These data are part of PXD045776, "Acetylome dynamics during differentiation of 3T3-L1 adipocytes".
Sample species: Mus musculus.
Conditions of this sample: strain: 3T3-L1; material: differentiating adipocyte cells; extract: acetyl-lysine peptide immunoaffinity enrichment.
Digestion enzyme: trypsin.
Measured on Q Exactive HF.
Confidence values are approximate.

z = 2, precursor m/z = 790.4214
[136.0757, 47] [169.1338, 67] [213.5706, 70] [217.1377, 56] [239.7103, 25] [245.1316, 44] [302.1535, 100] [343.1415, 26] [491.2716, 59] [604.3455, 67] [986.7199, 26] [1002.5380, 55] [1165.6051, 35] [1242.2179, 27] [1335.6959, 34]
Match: LMGLYNGQVLC[Carbamidomethyl]K[Propionyl]K
Probability: 85%
Also possible: none of these (15%)
Modified residues: carbamidomethylation on C11 and propionylation on K12 | Formula: C70H118N18O19S2 | Theoretical neutral mass: 1578.8262 Da | Mass error: +1.3 ppm | Explained intensity: 67% | Backbone bonds with an ion: 6 of 12 | Protein match: Trifunctional enzyme subunit alpha, mitochondrial (Hadha, Q8BMS1) | Residues: 339-351 | Neutral mass: 1578.828 Da | Peptide ends: one end was not made by the enzyme | Order taken from the database: L1-M2, N6-V9, C11-K13
Explained peaks: Imm-Y = 136.08, a2+ = 217.14, b2+ = 245.13, b3+ = 302.15, y3+ = 491.27, y4+ = 604.35, y8+ = 1002.54, y9+ = 1165.61, y11+ = 1335.70